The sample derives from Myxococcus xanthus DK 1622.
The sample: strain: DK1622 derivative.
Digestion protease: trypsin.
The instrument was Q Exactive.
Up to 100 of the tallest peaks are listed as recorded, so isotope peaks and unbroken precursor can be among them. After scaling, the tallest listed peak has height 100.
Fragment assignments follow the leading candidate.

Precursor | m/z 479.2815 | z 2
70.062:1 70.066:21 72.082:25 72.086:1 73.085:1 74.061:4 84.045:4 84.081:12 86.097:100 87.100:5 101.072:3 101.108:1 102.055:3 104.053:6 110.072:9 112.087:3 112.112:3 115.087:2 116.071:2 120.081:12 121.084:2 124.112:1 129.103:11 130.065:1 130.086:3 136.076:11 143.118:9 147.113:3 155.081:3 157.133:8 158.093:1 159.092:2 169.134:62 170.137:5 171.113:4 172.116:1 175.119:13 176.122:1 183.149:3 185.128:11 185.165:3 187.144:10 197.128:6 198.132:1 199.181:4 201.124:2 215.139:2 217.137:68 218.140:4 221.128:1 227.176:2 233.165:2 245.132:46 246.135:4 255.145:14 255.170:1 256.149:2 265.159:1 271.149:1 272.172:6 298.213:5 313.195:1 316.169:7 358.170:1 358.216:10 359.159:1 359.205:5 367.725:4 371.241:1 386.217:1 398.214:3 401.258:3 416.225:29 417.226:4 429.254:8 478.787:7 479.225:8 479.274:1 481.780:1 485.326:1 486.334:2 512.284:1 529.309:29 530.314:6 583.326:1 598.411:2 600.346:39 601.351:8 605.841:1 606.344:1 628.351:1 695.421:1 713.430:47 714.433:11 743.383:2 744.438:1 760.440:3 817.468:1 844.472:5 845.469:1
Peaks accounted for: 175.119 -> y1, 272.172 -> y2, 359.205 -> y3, 416.225 -> y4, 529.309 -> y5, 265.159 -> y5++, 600.346 -> y6, 713.430 -> y7, 844.472 -> y8, 245.132 -> b2, 358.216 -> b3, 429.254 -> b4, 158.093 -> y1-NH3, 255.145 -> y2-NH3, 398.214 -> y4-H2O, 512.284 -> y5-NH3, 695.421 -> y7-H2O, 217.137 -> a2, 401.258 -> a4, 143.118 -> int LG-CO, 157.133 -> int LA-CO, 171.113 -> int LG, 185.128 -> int LA, 298.213 -> int LAL, 316.169 -> int MLA, 70.066 -> P immonium, 86.097 -> L/I immonium, 104.053 -> M immonium, 112.087 -> R-NH3 immonium, 87.100 -> L/I immonium isotope, 172.116 -> int LG isotope, 176.122 -> y1 isotope, 218.140 -> a2 isotope, 246.135 -> b2 isotope, 256.149 -> y2-NH3 isotope, 417.226 -> y4 isotope, 530.314 -> y5 isotope, 601.351 -> y6 isotope, 714.433 -> y7 isotope, 845.469 -> y8 isotope
Call: LMLALGSPR - 0.99
Mods: none
Molecular formula: C42H76N12O11S
Calculated monoisotopic mass: 956.5477 Da
Error: +0.8 ppm
Intensity explained: 68%
Bond coverage: 8 of 8
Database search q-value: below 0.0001
Source protein: Tetratricopeptide repeat protein (MXAN_0021, Q1DGB9)
Organism: Myxococcus xanthus
Neutral mass: 956.548 Da
Residues the ladder does not order: none